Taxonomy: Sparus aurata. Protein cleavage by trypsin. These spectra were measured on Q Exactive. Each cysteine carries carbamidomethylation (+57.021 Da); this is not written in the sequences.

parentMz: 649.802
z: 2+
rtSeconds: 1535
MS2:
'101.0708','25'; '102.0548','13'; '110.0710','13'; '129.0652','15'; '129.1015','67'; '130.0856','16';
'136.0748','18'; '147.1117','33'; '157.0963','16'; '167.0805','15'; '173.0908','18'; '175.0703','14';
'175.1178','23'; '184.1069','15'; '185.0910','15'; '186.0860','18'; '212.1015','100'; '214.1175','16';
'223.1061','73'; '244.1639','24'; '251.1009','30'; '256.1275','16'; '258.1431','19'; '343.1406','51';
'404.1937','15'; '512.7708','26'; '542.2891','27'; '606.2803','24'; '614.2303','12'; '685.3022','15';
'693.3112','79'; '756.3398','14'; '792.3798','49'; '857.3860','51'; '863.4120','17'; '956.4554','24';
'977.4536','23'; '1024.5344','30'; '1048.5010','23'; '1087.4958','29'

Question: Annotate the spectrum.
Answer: y(1)+ +K (147.1117), y(2)+ +P (244.1639), y(3)+ +C (404.1937), y(6)+ +GHS (685.3022), y(7)+ +A (756.3398), y(8)+ +T (857.3860), y(9)+ +V (956.4554), y(10)+ +M (1087.4958), b(2)+ +PN (212.1015), b(3)+ +M (343.1406), y(1)-H2O+ (129.1015), y(1)-NH3+ (130.0856), a(2)+ (184.1069), Imm-H (110.0710)

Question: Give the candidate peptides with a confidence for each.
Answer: PNMVTAGHSCPK (near certain)

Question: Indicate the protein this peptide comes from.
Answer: Fructose-bisphosphate aldolase (ALDOA, A0A671VEZ0), residues 231 to 242.

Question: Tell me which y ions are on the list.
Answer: y1, y2, y3, y6, y7, y8, y9 and y10.